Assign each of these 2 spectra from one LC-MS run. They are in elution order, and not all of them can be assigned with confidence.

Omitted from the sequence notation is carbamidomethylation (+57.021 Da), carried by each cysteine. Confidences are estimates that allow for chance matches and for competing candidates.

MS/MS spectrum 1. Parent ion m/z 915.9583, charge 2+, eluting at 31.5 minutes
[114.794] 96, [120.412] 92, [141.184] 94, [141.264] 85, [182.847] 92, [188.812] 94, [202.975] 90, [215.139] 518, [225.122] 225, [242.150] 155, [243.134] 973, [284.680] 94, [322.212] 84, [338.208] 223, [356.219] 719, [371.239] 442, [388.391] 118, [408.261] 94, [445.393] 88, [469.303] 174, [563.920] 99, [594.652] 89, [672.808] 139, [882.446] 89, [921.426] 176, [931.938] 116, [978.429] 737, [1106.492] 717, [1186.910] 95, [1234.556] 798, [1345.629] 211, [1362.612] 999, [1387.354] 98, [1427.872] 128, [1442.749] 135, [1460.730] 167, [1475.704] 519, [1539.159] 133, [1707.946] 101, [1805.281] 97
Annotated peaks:
371.239	y3 +PVR
921.426	y8
978.429	y9 +G
1106.492	y10 +Q
1234.556	y11 +Q
1362.612	y12 +Q
1475.704	y13 +I
243.134	b2 +[Acetyl]-SL
356.219	b3 +I
469.303	b4 +I
672.808	y12-H2O++
225.122	b2-H2O
338.208	b3-H2O
215.139	a2
242.150	IQ internal
Possible identities: {"[Acetyl]-SLIIQQQGCSSSEPVR": "99%"}
Mods: acetylation on the N-terminus; Elemental formula: C75H127N23O28S; Mass error: +4.3 ppm; Species: Homo sapiens; Order not shown by the fragments: S1-L2, C9-E13, P14-R16

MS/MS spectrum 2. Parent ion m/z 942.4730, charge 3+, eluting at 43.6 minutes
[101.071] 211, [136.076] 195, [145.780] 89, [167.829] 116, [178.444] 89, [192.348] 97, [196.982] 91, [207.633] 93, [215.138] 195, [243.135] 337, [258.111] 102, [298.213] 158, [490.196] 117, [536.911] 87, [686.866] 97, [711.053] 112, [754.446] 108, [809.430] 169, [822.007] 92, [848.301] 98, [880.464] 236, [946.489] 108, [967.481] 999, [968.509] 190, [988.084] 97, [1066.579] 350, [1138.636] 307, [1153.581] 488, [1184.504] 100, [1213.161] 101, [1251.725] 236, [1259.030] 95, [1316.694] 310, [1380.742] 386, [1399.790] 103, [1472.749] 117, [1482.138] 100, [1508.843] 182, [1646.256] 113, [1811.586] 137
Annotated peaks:
809.430	y6
880.464	y7 +A
967.481	y8 +S
1153.581	y10 +SV
243.135	b2 +LE
754.446	b6
1380.742	b12
215.138	a2
258.111	EQ internal
101.071	Imm-Q
136.076	Imm-Y
Possible identities: {"LELELRPTGEIEQYSVSATYELQR isolated at M+1": "55%", "LELELRPTGEIEQ[Deamidated]YSVSATYELQR": "35%"}
Species: Homo sapiens

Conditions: Species of origin: Homo sapiens. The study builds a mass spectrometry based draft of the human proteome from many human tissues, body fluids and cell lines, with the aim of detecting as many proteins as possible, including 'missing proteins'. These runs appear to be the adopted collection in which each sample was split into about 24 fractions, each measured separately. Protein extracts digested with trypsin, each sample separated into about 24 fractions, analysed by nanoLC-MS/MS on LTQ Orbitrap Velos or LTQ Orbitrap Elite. Digestion of the proteins employed trypsin. Fragmentation was carried out by HCD.